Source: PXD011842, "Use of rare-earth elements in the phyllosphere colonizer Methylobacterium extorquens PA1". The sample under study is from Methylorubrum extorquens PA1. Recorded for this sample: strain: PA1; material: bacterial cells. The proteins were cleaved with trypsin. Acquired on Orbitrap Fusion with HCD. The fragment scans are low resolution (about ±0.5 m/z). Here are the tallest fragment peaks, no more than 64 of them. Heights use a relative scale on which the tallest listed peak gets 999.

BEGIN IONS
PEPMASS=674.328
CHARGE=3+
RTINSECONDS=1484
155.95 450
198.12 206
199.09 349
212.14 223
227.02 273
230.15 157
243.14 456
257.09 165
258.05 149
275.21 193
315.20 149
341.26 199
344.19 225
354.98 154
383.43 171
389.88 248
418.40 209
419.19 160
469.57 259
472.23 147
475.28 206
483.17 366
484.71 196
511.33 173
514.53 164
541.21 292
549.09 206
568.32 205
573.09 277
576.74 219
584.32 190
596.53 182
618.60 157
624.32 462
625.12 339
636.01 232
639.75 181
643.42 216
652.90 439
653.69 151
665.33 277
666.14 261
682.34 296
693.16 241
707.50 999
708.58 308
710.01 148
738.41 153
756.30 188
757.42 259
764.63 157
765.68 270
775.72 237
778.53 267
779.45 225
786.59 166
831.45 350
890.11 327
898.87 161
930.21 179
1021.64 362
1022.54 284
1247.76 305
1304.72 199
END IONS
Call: [Carbamidomethyl]-ANTQTSNPENEAPVHVQK
Match probability: 0.70
Other contenders: anything else, 0.30
Marked peaks:
275.21 → y2
511.33 → y4
707.50 → y6
778.53 → y7
389.88 → y7(2+)
1021.64 → y9
341.26 → y9(3+)
1247.76 → y11
624.32 → y11(2+)
775.72 → y14(2+)
890.11 → y16(2+)
243.14 → b2
344.19 → b3
472.23 → b4
643.42 → b6-17
757.42 → b7-17
756.30 → b7-18 or b14(2+)
708.58 → y6+i
1022.54 → y9+i